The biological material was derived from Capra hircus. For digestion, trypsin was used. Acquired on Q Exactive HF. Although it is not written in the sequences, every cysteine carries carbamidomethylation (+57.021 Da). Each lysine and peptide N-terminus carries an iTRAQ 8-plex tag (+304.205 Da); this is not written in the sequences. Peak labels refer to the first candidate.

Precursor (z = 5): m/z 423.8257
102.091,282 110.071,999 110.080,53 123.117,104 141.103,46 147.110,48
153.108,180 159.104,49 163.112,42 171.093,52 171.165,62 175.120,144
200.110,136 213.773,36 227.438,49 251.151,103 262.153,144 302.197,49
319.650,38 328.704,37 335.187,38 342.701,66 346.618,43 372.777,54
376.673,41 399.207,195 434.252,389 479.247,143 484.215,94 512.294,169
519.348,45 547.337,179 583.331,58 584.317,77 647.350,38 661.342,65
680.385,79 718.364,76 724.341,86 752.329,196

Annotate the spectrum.
175.120  y1 +R
262.153  y2 +S
399.207  y3 +H
200.110  y3^2+
512.294  y4 +L
583.331  y5 +A
680.385  y6 +P
434.252  b1 +E
547.337  b2 +L
342.701  b3^2+ +H
584.317  b7^2+
661.342  b9^2+ +PG
718.364  b10^2+ +N
479.247  b10^3+
519.348  a2
251.151  int. LH
484.215  int. PDRD
110.071  imm H

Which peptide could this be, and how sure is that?
ELHPDRDPGNPALHSR (99%)

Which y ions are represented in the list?
y1, y2, y3, y4, y5 and y6.

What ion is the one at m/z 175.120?
The identity of the m/z 175.120 peak is y1: the last residue (R), charge 1+.